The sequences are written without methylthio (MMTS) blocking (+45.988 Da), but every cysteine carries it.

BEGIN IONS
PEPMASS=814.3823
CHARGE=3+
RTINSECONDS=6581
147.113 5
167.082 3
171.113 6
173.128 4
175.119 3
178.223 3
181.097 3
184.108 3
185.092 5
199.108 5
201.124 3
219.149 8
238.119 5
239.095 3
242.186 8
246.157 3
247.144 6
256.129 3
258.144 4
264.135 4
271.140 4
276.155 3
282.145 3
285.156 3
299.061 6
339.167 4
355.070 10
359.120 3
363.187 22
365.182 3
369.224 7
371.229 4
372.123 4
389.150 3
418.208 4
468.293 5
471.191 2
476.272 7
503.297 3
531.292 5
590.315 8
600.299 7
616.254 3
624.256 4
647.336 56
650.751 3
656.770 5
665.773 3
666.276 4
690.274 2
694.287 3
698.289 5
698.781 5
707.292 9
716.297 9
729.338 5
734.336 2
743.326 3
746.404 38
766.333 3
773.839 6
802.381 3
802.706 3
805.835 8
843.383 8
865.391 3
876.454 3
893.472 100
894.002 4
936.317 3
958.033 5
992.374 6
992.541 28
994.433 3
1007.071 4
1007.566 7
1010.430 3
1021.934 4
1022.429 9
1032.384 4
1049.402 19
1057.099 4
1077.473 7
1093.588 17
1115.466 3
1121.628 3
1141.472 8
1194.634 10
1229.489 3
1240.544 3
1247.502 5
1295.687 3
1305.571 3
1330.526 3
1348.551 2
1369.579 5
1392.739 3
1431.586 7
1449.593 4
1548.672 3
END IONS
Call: LKENDENCGPTTTVFVGNISEK
Probability: 99%
Modified residues: only the fixed ones
Matched intensity: 67%
Cleavages seen: 19 of 21
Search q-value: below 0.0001
Source protein: RNA-binding protein 25 (Rbm25, B2RY56)
Location: 76-97
Peaks accounted for: 147.11 y1 | 171.11 int. PT-CO | 173.13 int. TV-CO | 181.10 int. PT-H2O | 199.11 int. PT | 201.12 int. TV | 219.15 int. VF-CO | 238.12 int. GPT-H2O | 242.19 b2 | 247.14 int. VF | 256.13 int. GPT | 258.14 y2-H2O | 271.14 int. VGN | 276.16 y2 | 285.16 int. GNI | 359.12 int. END | 363.19 y3 | 371.23 b3 | 418.21 int. FVGN | 476.27 y4 | 590.32 y5 | 600.30 b5 | 624.26 b11++ | 647.34 y6 | 665.77 b12-H2O++ | 666.28 b12-H2O++ M+1 | 716.30 b13-H2O++ | 729.34 b6 | 746.40 y7 | 843.38 b7 | 876.45 y8-NH3 | 893.47 y8 | 992.37 b8 | 992.54 y9 | 1032.38 b9-NH3 | 1049.40 b9 | 1093.59 y10 | 1194.63 y11 | 1229.49 b11-H2O | 1247.50 b11 | 1295.69 y12 | 1348.55 b12 | 1392.74 y13 | 1431.59 b13-H2O | 1449.59 b13 | 1548.67 b14

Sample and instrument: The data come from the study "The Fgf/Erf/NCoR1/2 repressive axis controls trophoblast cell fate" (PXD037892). Derived from Mus musculus. Proteolysis was carried out with trypsin. Tandem mass spectra were obtained by HCD.